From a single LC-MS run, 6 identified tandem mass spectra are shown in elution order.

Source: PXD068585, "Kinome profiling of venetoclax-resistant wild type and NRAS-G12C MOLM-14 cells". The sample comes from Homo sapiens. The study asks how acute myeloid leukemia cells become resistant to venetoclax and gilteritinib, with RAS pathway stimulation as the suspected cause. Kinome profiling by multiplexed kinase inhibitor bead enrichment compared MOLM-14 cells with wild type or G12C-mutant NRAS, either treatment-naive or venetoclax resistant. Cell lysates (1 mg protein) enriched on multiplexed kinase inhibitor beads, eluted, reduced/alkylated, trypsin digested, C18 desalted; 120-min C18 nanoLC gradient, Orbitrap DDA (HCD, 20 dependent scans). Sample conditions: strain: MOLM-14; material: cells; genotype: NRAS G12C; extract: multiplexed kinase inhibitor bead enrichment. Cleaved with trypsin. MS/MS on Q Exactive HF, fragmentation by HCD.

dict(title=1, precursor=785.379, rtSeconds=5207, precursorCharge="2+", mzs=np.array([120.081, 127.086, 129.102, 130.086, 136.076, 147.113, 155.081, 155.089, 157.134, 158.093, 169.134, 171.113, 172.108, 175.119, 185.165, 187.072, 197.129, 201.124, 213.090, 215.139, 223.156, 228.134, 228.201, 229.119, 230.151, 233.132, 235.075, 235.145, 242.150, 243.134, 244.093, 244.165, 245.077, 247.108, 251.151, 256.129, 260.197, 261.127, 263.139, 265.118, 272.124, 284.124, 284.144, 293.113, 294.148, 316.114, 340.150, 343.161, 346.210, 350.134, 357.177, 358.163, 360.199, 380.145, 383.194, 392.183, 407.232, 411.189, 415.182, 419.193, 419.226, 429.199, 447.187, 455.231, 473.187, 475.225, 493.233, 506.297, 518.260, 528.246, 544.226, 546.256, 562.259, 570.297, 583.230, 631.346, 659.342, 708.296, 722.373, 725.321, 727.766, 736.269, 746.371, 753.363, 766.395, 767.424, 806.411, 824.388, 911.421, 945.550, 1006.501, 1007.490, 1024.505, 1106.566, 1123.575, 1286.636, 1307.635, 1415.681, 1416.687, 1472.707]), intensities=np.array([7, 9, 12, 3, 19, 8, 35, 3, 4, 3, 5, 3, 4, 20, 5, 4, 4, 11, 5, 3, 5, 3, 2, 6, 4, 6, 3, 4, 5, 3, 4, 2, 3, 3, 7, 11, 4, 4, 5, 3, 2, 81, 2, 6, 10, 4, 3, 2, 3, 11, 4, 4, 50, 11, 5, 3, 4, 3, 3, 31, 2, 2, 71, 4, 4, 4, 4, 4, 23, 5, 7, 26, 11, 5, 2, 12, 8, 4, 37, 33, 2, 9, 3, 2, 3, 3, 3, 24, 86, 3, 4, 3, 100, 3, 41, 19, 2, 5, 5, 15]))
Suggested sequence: PGEYVLSVYSDGQR
ID confidence: 0.99
Peak identities: 127.086 -> a(2); 136.076 -> imm(Y); 155.081 -> b(2); 158.093 -> y(1)-NH3; 175.119 -> y(1); 187.072 -> internal GE; 201.124 -> internal LS; 235.145 -> internal YV-CO; 256.129 -> a(3); 263.139 -> internal YV; 265.118 -> internal EY-CO; 284.124 -> b(3); 293.113 -> internal EY; 350.134 -> internal GEY; 360.199 -> y(3); 392.183 -> internal EYV; 419.193 -> a(4); 447.187 -> b(4); 475.225 -> y(4); 518.260 -> a(5); 528.246 -> b(5)-H2O; 546.256 -> b(5); 562.259 -> y(5); 631.346 -> a(6); 659.342 -> b(6); 708.296 -> y(6)-NH3; 725.321 -> y(6); 746.371 -> b(7); 824.388 -> y(7); 911.421 -> y(8); 1006.501 -> y(9)-H2O; 1024.505 -> y(9); 1123.575 -> y(10); 1286.636 -> y(11); 1415.681 -> y(12); 1416.687 -> y(12) isotope; 1472.707 -> y(13)

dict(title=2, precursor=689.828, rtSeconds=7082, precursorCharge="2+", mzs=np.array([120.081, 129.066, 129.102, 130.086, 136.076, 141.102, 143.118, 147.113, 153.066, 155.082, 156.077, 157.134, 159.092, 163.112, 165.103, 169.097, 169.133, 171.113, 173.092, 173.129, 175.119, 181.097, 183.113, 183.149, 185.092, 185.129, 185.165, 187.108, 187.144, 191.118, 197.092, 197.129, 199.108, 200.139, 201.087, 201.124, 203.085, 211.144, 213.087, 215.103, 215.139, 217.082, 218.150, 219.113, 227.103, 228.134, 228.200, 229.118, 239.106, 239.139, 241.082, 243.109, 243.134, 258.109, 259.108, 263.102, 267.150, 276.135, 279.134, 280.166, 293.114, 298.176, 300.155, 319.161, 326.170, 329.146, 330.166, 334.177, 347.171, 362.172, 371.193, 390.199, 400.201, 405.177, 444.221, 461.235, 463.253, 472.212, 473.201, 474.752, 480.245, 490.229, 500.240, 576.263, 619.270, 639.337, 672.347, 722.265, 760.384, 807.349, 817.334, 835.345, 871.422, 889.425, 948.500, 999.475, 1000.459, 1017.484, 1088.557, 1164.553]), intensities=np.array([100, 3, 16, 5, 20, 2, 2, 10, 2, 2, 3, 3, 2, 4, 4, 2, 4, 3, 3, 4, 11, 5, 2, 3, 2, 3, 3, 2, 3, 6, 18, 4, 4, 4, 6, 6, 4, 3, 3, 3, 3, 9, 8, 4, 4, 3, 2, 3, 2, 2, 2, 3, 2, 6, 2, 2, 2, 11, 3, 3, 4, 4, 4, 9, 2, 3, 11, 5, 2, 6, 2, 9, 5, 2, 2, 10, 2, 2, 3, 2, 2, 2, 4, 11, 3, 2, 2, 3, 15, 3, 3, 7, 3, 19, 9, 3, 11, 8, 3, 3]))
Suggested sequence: (ac)-TAFQEALDAAGDK
ID confidence: 0.85
Peak identities: 120.081 -> imm(F); 129.066 -> internal AG; 129.102 -> y(1)-H2O; 130.086 -> y(1)-NH3; 147.113 -> y(1); 157.134 -> internal AL-CO; 173.092 -> internal EA-CO; 185.129 -> internal AL; 187.108 -> a(2); 191.118 -> internal AF-CO; 197.092 -> b(2)-H2O; 201.087 -> internal EA; 201.124 -> internal LD-CO; 215.103 -> b(2); 219.113 -> internal AF; 229.118 -> internal LD; 258.109 -> internal QE; 276.135 -> internal FQ; 300.155 -> internal ALD; 319.161 -> y(3); 329.146 -> internal QEA; 334.177 -> a(3); 347.171 -> internal AFQ; 362.172 -> b(3); 371.193 -> internal ALDA; 390.199 -> y(4); 405.177 -> internal FQE; 461.235 -> y(5); 473.201 -> b(4)-NH3; 490.229 -> b(4); 500.240 -> y(10)-H2O²⁺; 576.263 -> y(6); 619.270 -> b(5); 760.384 -> y(8); 871.422 -> y(9)-H2O; 889.425 -> y(9); 999.475 -> y(10)-H2O; 1000.459 -> y(10)-NH3; 1017.484 -> y(10); 1164.553 -> y(11)

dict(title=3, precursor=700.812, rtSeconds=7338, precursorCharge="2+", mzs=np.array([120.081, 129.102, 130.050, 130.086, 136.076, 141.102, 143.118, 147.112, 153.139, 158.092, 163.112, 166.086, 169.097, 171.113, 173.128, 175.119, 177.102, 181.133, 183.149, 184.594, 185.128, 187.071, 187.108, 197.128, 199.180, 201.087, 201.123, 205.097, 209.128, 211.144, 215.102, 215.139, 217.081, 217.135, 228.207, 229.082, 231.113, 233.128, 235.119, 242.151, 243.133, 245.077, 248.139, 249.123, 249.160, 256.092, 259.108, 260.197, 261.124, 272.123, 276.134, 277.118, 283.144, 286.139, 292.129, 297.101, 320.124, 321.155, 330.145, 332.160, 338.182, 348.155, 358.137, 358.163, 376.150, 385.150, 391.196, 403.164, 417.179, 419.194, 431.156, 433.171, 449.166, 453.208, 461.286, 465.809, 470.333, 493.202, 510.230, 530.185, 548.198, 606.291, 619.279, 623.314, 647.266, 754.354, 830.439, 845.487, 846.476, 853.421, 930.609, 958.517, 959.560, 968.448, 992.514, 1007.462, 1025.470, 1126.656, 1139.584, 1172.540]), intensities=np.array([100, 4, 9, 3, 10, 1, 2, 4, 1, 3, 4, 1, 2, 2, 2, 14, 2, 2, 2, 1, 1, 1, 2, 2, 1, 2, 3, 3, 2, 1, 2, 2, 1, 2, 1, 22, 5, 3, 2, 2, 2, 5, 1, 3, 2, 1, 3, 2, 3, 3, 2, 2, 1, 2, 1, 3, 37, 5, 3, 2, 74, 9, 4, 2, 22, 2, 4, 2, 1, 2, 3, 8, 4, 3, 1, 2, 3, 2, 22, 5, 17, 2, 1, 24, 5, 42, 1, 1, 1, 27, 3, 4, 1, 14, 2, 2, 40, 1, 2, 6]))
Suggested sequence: (ac)-GEFGDVMLGDYR
ID confidence: 0.90
Peak identities: 120.081 -> imm(F); 136.076 -> imm(Y); 143.118 -> internal LG-CO; 158.092 -> y(1)-NH3; 171.113 -> internal LG; 175.119 -> y(1); 177.102 -> internal FG-CO; 187.108 -> internal DV-CO; 201.087 -> a(2); 205.097 -> internal FG; 215.102 -> internal DV; 229.082 -> b(2); 249.123 -> internal EF-CO; 259.108 -> internal EF-H2O; 272.123 -> internal GDV; 277.118 -> internal EF; 286.139 -> internal LGD; 320.124 -> internal FGD; 321.155 -> y(2)-NH3; 338.182 -> y(2); 348.155 -> a(3); 358.137 -> b(3)-H2O; 376.150 -> b(3); 403.164 -> internal GDVM; 417.179 -> internal MLGD; 419.194 -> internal FGDV; 433.171 -> b(4); 449.166 -> internal EFGD; 453.208 -> y(3); 493.202 -> y(4)-NH3; 510.230 -> y(4); 530.185 -> b(5)-H2O; 548.198 -> b(5); 606.291 -> y(5)-NH3; 623.314 -> y(5); 647.266 -> b(6); 754.354 -> y(6); 853.421 -> y(7); 968.448 -> y(8); 1007.462 -> y(9)-H2O; 1025.470 -> y(9); 1172.540 -> y(10)

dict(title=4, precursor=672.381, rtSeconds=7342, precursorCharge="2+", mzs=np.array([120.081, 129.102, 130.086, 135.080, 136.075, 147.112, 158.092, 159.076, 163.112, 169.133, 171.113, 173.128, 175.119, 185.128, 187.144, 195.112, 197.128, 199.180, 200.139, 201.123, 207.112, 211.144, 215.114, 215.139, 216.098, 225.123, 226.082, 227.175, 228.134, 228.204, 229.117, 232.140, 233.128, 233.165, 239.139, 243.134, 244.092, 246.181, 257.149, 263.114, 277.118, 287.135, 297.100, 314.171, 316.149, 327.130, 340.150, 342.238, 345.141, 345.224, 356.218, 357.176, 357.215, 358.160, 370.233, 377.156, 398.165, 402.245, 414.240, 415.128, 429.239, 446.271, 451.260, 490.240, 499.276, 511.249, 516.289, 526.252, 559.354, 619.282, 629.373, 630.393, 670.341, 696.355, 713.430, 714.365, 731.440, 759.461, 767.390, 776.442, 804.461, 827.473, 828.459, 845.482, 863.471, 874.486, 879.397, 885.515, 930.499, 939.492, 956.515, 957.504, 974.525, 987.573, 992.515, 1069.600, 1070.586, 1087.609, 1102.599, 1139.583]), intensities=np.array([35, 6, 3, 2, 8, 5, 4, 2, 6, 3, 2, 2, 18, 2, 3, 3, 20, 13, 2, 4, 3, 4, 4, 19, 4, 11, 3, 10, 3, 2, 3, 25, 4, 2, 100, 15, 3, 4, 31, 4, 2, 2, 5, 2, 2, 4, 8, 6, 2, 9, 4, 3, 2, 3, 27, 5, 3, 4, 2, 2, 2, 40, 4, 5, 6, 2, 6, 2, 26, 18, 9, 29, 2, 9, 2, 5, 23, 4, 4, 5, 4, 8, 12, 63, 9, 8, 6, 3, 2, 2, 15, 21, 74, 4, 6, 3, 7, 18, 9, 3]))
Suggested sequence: (ac)-TLLENTAITIGR
ID confidence: 0.90
Peak identities: 158.092 -> y(1)-NH3; 171.113 -> internal IG; 175.119 -> y(1); 185.128 -> internal AI; 187.144 -> internal IT-CO; 197.128 -> internal IT-H2O; 199.180 -> internal LL-CO; 215.114 -> y(2)-NH3; 215.139 -> internal IT; 216.098 -> internal NT; 225.123 -> internal LE-H2O; 226.082 -> internal EN-H2O; 227.175 -> internal LL; 232.140 -> y(2); 239.139 -> b(2)-H2O; 243.134 -> internal LE; 244.092 -> internal EN; 257.149 -> b(2); 287.135 -> internal NTA; 327.130 -> internal ENT-H2O; 342.238 -> a(3); 345.141 -> internal ENT; 345.224 -> y(3); 356.218 -> internal LLE; 357.176 -> internal LEN; 357.215 -> y(7)-H2O²⁺; 370.233 -> b(3); 414.240 -> y(8)-H2O²⁺; 446.271 -> y(4); 499.276 -> b(4); 559.354 -> y(5); 630.393 -> y(6); 696.355 -> b(6)-H2O; 713.430 -> y(7)-H2O; 714.365 -> b(6); 731.440 -> y(7); 767.390 -> b(7)-H2O; 827.473 -> y(8)-H2O; 828.459 -> y(8)-NH3; 845.482 -> y(8); 956.515 -> y(9)-H2O; 957.504 -> y(9)-NH3; 974.525 -> y(9); 1069.600 -> y(10)-H2O; 1070.586 -> y(10)-NH3; 1087.609 -> y(10)

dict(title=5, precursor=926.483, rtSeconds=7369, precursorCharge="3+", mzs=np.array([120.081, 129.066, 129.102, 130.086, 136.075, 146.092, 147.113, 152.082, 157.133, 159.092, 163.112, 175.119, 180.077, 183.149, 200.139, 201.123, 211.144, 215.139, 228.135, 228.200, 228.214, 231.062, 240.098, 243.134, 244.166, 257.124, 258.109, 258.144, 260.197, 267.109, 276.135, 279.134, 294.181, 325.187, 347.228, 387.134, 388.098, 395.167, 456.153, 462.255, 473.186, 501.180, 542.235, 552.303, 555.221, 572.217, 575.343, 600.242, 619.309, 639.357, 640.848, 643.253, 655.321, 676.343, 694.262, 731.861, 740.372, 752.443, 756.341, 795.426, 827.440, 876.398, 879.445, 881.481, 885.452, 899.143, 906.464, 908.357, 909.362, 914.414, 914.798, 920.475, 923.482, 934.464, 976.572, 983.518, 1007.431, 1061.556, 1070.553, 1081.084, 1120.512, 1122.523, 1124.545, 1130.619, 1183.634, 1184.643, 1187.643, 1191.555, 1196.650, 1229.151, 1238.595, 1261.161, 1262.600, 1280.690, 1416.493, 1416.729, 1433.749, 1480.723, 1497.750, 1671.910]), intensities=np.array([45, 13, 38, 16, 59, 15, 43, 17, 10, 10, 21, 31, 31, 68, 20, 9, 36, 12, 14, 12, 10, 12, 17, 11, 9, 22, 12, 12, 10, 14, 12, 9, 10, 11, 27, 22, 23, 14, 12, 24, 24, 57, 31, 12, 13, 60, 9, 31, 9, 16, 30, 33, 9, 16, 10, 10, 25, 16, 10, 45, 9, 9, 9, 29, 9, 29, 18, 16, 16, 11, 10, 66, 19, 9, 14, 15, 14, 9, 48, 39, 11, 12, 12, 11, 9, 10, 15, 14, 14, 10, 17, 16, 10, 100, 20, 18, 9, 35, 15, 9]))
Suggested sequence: QQM(ox)NVGTRPINLEPIFQGYIDSLK
ID confidence: 0.99
Peak identities: 120.081 -> imm(F); 129.102 -> y(1)-H2O; 130.086 -> y(1)-NH3; 136.075 -> imm(Y); 147.113 -> y(1); 183.149 -> internal PI-CO; 200.139 -> internal IN-CO; 201.123 -> internal SL; 211.144 -> internal PI; 215.139 -> internal LE-CO; 228.135 -> internal IN; 240.098 -> b(2)-NH3; 243.134 -> internal LE; 257.124 -> b(2); 258.144 -> internal VGT; 260.197 -> y(2); 276.135 -> internal FQ; 325.187 -> internal PIN; 347.228 -> y(3); 387.134 -> b(3)-NH3; 462.255 -> y(4); 501.180 -> b(4)-NH3; 575.343 -> y(5); 600.242 -> b(5)-NH3; 619.309 -> b(11)-H2O²⁺; 640.848 -> y(11)²⁺; 676.343 -> b(12)-NH3²⁺; 740.372 -> b(13)-H2O²⁺; 795.426 -> y(7); 906.464 -> y(8)-NH3; 914.414 -> b(8)-NH3; 920.475 -> precursor-H2O³⁺; 923.482 -> y(8); 1070.553 -> y(9); 1081.084 -> y(19)²⁺; 1124.545 -> b(10)-NH3; 1130.619 -> y(20)²⁺; 1183.634 -> y(10); 1184.643 -> y(10) isotope; 1187.643 -> y(21)²⁺; 1238.595 -> b(11)-NH3; 1261.161 -> y(22)²⁺; 1280.690 -> y(11); 1433.749 -> b(13)-CH4SO; 1480.723 -> b(13)-NH3; 1497.750 -> b(13)

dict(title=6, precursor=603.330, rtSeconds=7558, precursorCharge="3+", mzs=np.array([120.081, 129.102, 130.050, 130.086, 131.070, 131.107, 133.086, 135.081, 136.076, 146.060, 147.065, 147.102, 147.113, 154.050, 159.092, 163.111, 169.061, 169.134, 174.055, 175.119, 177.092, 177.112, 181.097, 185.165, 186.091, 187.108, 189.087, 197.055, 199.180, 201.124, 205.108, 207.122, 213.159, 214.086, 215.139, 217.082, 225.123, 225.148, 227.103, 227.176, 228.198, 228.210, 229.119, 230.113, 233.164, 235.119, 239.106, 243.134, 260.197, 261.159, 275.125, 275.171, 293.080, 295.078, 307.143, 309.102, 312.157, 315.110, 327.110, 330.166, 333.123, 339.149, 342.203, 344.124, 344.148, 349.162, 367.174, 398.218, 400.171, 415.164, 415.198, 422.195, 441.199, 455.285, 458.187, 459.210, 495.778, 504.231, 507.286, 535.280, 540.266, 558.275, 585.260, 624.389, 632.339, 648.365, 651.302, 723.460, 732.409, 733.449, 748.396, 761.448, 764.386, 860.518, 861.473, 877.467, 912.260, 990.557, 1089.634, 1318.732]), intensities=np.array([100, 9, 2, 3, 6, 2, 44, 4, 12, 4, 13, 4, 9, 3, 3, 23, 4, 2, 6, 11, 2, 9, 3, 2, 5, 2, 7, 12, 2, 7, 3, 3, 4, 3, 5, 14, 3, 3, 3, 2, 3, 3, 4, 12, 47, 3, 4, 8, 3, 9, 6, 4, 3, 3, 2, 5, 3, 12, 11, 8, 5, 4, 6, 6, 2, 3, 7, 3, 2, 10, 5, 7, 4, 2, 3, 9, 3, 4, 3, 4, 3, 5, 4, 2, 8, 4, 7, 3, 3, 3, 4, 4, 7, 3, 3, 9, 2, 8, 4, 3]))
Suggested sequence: FLSELEVLLLFHHPN
ID confidence: 0.98
Peak identities: 120.081 -> imm(F); 230.113 -> y(2); 233.164 -> a(2); 261.159 -> b(2); 312.157 -> internal LSE-H2O; 330.166 -> internal LSE; 342.203 -> internal LEV; 349.162 -> y(3)-H2O; 367.174 -> y(3); 398.218 -> internal LFH; 422.195 -> internal FHH; 455.285 -> internal LEVL; 459.210 -> internal SELE; 495.778 -> y(8)²⁺; 504.231 -> y(4); 535.280 -> internal LFHH; 651.302 -> y(5); 764.386 -> y(6); 877.467 -> y(7); 990.557 -> y(8); 1089.634 -> y(9)